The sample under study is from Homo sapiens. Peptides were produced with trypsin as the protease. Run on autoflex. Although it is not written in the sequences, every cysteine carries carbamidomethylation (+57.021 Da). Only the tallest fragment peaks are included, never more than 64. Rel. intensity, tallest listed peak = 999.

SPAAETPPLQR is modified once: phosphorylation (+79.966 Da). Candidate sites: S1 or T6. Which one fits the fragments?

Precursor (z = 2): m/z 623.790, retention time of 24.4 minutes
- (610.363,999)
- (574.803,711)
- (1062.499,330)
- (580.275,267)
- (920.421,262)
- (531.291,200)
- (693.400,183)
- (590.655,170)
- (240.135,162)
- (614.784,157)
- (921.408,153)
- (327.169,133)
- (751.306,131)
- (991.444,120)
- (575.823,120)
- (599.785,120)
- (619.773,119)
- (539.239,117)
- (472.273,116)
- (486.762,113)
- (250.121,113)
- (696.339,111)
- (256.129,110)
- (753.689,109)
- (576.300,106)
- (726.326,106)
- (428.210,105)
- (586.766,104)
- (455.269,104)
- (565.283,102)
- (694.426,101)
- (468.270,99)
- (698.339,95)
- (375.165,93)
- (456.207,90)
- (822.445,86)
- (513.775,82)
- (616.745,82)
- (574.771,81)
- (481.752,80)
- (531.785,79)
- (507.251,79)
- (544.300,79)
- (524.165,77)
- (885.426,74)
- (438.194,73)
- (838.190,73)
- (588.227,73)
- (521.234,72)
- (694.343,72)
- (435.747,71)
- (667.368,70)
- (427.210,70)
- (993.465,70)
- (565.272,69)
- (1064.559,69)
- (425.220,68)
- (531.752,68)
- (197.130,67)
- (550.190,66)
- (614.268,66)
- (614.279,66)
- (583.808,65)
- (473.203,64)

Fits T6, not S1: y10++ at 580.275, y7+ at 920.421 and y9+ at 1062.499. SPAAET[Phospho]PPLQR, with T6 as the site.

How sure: 99%
Fragment assignments:
m/z 610.363: y5+
m/z 920.421: y7+
m/z 991.444: y8+
m/z 1062.499: y9+
m/z 531.752: y9++
m/z 580.275: y10++
m/z 256.129: b3+
m/z 327.169: b4+
m/z 456.207: b5+
m/z 693.400: y6-H3PO4+
m/z 822.445: y7-H3PO4+
m/z 531.291: y10-H3PO4++
m/z 438.194: b5-H2O+
m/z 539.239: b6-H3PO4+
m/z 428.210: a5+
m/z 574.803: prec-H3PO4++
m/z 614.784: prec-H2O++
m/z 240.135: internal-PAA
m/z 550.190: internal-PAAET[Phospho]